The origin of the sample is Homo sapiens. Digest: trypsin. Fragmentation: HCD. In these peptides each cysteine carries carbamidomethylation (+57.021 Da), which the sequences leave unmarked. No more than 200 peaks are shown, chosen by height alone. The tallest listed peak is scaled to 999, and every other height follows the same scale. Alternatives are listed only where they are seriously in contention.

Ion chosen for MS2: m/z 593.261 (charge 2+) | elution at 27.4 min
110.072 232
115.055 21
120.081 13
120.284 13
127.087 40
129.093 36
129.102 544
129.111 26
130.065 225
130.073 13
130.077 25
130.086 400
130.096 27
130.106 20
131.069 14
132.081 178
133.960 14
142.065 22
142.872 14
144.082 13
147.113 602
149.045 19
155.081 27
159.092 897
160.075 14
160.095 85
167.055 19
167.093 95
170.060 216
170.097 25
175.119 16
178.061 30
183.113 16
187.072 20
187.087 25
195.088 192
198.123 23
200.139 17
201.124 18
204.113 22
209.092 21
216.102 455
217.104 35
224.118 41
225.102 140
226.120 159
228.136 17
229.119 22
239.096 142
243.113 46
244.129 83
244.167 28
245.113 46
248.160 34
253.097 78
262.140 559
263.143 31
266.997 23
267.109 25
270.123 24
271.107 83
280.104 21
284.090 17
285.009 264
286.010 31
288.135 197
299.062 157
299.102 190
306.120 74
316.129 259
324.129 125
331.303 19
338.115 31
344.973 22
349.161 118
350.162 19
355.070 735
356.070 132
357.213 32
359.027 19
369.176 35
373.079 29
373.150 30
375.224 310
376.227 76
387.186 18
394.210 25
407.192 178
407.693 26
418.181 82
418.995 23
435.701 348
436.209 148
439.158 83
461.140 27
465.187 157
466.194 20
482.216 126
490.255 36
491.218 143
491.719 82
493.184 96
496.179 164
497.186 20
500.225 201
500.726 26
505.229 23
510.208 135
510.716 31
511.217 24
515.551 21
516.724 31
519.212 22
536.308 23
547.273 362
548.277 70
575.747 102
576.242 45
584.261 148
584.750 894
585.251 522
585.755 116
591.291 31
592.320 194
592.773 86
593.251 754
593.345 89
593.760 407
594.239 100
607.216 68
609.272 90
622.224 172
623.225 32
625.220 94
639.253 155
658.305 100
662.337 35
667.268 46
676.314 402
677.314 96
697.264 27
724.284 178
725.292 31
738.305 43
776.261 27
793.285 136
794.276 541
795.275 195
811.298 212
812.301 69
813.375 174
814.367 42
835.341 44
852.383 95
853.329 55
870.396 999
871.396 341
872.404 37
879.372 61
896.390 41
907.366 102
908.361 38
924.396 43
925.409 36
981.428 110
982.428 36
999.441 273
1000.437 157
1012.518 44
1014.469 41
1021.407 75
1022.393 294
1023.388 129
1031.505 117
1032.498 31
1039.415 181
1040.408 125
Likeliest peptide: WQ(+0.98)GHEGDIDK - firm
PTMs: deamidation on Q2 | Formula: C51H72N14O19 | Calculated mass: 1184.5098 Da | Share of listed intensity explained: 63% | Protein: Beta-1,3-galactosyl-O-glycosyl-glycoprotein beta-1,6-N-acetylglucosaminyltransferase 3 (GCNT3, O95395) | Position in protein: 366-375 | Organism: Homo sapiens | Order not fixed by the main ion series: none
Peak identities: imm(H) = 110.07, y1-18 = 129.10, y1-17 = 130.09, y1 = 147.11, imm(W) = 159.09, imm(W) M+1 = 160.10, int. GH-28 = 167.09, int. Q(+0.98)G = 187.07, int. GH = 195.09, int. DI-28 = 201.12, int. DI = 229.12, y2-18 = 244.13, y2-17 = 245.11, y2 = 262.14, y2 M+1 = 263.14, int. HE = 267.11, a2 = 288.14, b2-17 = 299.10, b2 = 316.13, int. Q(+0.98)GH = 324.13, y3-18 = 357.21, b3 = 373.15, y3 = 375.22, y3 M+1 = 376.23, y7(2+) = 407.19, y7(2+) M+1 = 407.69, y8(2+) = 435.70, int. HEGD = 439.16, a4 = 482.22, y4 = 490.26, y9-18(2+) = 491.22, y9-18(2+) M+1 = 491.72, b4-17 = 493.18, y9(2+) = 500.23, y9(2+) M+1 = 500.73, b4 = 510.21, y5 = 547.27, y5 M+1 = 548.28, precursor-18(2+) = 584.26, precursor-17(2+) = 584.75, precursor-17(2+) M+1 = 585.25, precursor-17(2+) M+2 = 585.76, b5-17 = 622.22, b5-17 M+1 = 623.23, b5 = 639.25, y6-18 = 658.31, y6 = 676.31, y6 M+1 = 677.31, b7-18 = 793.29, b7-17 = 794.28, b7-17 M+1 = 795.28, b7 = 811.30, b7 M+1 = 812.30, y7 = 813.38, y8-18 = 852.38, y8 = 870.40, y8 M+1 = 871.40, y8 M+2 = 872.40, b8-17 = 907.37, b8-17 M+1 = 908.36, y9-18 = 981.43, y9-18 M+1 = 982.43, y9 = 999.44, y9 M+1 = 1000.44, b9-18 = 1021.41, b9-17 = 1022.39, b9-17 M+1 = 1023.39, b9 = 1039.42